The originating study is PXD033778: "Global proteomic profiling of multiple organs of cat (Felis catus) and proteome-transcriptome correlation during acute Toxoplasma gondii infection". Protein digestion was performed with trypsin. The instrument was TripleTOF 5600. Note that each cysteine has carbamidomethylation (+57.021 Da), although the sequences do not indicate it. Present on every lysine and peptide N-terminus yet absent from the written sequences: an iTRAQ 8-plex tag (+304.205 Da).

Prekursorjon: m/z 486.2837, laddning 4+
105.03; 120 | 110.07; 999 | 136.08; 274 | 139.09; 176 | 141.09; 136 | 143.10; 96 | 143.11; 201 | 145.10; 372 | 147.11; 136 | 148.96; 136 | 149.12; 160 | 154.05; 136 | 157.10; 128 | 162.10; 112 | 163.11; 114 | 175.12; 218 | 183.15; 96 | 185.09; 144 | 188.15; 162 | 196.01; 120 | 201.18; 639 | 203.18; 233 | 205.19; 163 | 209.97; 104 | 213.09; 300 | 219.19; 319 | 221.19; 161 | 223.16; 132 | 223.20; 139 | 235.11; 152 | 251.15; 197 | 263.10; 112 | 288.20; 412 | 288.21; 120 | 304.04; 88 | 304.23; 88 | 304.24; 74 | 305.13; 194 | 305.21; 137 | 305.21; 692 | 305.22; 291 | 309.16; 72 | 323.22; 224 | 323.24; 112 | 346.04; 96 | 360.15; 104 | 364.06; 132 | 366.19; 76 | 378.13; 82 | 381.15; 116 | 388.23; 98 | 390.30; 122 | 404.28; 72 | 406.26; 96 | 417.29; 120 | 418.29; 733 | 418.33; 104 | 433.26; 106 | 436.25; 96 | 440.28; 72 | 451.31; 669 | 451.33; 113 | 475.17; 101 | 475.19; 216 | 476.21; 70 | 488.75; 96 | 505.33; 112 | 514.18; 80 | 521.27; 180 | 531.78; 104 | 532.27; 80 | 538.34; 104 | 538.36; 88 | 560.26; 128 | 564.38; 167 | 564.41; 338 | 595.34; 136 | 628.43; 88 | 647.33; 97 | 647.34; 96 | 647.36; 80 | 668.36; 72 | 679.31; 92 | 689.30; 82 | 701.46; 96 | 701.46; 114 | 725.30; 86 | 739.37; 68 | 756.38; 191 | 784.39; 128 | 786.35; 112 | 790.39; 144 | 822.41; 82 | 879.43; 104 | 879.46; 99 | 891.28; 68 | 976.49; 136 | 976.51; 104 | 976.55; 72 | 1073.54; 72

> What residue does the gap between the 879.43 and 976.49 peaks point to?
gap=97.06; residue=proline (P); residue mass=97.05

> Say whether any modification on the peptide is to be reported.
No.

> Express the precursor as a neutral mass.
By the relation M = (m/z − 1.00728) × 4, M is 1941.106 Da.

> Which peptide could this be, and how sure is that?
  IPLLQPPGGPHQDLR [99%]

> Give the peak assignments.
ion	m/z
y(1)	175.12
y(2)	288.20
y(5)	668.36
y(7)	822.41
y(8)	879.43
y(9)	976.49
y(9)++	488.75
y(10)	1073.54
b(1)	418.29
b(3)	628.43
a(1)	390.30
immonium H	110.07
tag ion	305.21

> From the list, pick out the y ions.
y1, y2, y5, y7, y8, y9 and y10.

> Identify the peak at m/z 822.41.
The peak at m/z 822.41 comes from y(7), that is, the last 7 residues (GPHQDLR), charge 1+.

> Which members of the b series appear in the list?
b1 and b3.

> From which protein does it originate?
V-type proton ATPase subunit a (TCIRG1, A0ABI8AJW3), residues 228 to 242.